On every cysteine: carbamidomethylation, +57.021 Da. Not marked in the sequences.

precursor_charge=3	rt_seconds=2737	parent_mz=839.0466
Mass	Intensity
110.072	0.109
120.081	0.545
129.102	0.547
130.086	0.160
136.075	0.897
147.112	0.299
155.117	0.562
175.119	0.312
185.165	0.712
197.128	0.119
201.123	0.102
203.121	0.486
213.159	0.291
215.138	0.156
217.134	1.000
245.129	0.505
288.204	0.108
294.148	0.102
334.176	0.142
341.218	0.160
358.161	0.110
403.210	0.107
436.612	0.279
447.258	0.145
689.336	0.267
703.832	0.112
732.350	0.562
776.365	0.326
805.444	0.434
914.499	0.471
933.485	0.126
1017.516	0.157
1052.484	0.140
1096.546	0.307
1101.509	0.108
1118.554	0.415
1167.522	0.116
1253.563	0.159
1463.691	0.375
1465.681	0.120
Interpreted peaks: 110.07 imm. H, 120.08 imm. F, 129.10 y1-18, 130.09 y1-17, 136.08 imm. Y, 147.11 y1, 689.34 y5, 732.35 y12^2, 776.37 y6, 1052.48 y8, 1253.56 y10, 1463.69 y12
Proposed peptide: (+42.01)-MPFSTACNTPLSNFESHQNYK (prob. 90%)
Share of listed intensity explained: 36%; Organism: Homo sapiens; Precursor neutral mass: 2514.118 Da; Residues the ladder does not order: M1-T9, P10-L11, S12-N13, F14-E15, H17-Y20

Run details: Sample organism: Homo sapiens. Dissociation method: HCD.